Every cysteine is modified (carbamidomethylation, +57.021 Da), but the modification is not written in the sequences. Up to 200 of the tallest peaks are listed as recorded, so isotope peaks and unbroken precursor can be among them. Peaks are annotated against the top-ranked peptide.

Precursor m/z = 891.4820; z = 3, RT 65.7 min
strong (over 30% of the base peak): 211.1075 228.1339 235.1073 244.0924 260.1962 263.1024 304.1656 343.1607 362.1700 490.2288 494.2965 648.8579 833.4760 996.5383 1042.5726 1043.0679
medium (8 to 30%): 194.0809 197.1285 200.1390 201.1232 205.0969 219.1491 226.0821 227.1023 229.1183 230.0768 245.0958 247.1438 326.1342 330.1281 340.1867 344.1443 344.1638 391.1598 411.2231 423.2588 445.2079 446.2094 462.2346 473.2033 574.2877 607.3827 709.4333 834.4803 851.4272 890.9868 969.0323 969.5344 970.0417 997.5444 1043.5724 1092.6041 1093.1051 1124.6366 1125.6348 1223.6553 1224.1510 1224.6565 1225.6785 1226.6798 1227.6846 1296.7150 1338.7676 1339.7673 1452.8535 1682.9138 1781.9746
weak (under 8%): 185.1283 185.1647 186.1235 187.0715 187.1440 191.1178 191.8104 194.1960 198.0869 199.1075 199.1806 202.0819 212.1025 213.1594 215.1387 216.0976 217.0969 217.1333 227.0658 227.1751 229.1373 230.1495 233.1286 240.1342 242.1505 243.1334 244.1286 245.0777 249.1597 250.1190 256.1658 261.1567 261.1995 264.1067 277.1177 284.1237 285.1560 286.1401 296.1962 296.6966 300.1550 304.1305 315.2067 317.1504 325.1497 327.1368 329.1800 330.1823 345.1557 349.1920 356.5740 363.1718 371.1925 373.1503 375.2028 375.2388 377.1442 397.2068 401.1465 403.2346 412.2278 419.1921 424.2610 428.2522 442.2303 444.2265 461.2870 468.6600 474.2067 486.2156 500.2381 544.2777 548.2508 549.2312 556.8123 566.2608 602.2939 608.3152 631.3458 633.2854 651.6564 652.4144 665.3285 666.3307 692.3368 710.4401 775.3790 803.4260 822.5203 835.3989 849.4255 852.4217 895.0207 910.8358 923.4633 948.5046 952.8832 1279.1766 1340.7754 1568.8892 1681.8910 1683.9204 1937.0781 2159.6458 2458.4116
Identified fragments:
mz,ion
260.20,y2
423.26,y3
494.30,y4
607.38,y5
833.48,y7
996.54,y8
1124.64,y9
1225.68,y10
1338.77,y11
1681.89,y14
969.03,y17²⁺
1042.57,y18²⁺
228.13,b2
343.16,b3
490.23,b4
211.11,b2-NH3
325.15,b3-H2O
326.13,b3-NH3
473.20,b4-NH3
775.38,b7-H2O
200.14,a2
462.23,a4
185.13,int IA
187.14,int LT-CO
197.13,int LT-H2O
199.11,int PE-CO
199.18,int LL-CO
201.12,int DL-CO
205.10,int FG
215.14,int LT
216.10,int QD-CO
219.15,int FV-CO
227.10,int PE
227.18,int LL
229.12,int DL
230.15,int TK
235.11,int AY
243.13,int EI
244.09,int QD
247.14,int FV
256.17,int GVV
263.10,int DF
304.17,int VFG
330.13,int VDD
340.19,int PEI
344.14,int DDL
362.17,int DFV
371.19,int GVVD
391.16,int QDF
403.23,int VFGV
411.22,int PEIA
574.29,int PEIAY
229.14,b2 13C
245.10,int QD 13C
261.20,y2 13C
264.11,int DF 13C
327.14,b3-NH3 13C
344.16,b3 13C
363.17,int DFV 13C
412.23,int PEIA 13C
424.26,y3 13C
474.21,b4-NH3 13C
834.48,y7 13C
969.53,y17²⁺ 13C
970.04,y17²⁺ 13C2
997.54,y8 13C
1043.07,y18²⁺ 13C
1043.57,y18²⁺ 13C2
1125.63,y9 13C
1226.68,y10 13C
1339.77,y11 13C
1340.78,y11 13C2
Putative IDs:
* VQDFVFGVVDDLLTKYPEIAYIK [99%]
Modifications: none; Share of listed intensity explained: 69%; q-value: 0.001; Observed mass: 2671.424 Da; Order not shown by the fragments: V1-Q2, G7-V9, D10-L12, P17-E18, I22-K23

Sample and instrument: Digestion enzyme: trypsin. MS2 spectra: HCD, acquired on Q Exactive.